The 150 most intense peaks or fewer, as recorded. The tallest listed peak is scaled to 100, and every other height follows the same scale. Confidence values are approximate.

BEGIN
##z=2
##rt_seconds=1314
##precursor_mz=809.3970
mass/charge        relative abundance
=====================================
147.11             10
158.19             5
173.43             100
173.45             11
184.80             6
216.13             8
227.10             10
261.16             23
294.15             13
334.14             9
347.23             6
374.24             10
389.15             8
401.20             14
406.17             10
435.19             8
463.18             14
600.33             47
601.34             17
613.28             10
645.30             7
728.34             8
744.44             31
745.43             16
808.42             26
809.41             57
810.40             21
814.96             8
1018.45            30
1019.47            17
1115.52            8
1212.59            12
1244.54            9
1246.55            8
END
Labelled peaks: {"147.11": "y1", "261.16": "y2", "374.24": "y3", "600.33": "y5", "1212.59": "y11", "406.17": "b3", "1018.45": "b9", "1115.52": "b10", "1244.54": "b11", "389.15": "b3-NH3", "401.20": "internal-GELT", "613.28": "internal-PGELTD", "601.34": "y5 M+1"}
Putative peptide: KM[Dioxidation]NPGELTDPEINK, possible, 40%
Precursor neutral mass: 1616.779 Da

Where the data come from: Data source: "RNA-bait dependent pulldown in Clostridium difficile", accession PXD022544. The sample was prepared from Clostridioides difficile 630. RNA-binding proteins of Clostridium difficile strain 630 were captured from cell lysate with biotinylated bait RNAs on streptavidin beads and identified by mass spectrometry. Bait RNAs coupled to adaptor-biotin streptavidin Dynabeads M-270; lysate applied, washed, eluted with LDS sample buffer; LC-MS/MS on Orbitrap Fusion. Sample details: strain: 630; material: cell lysate; extract: RNA-bait pull-down eluate (streptavidin beads). Digestion of the proteins employed trypsin. Note that the data were acquired on Orbitrap Fusion with HCD fragmentation.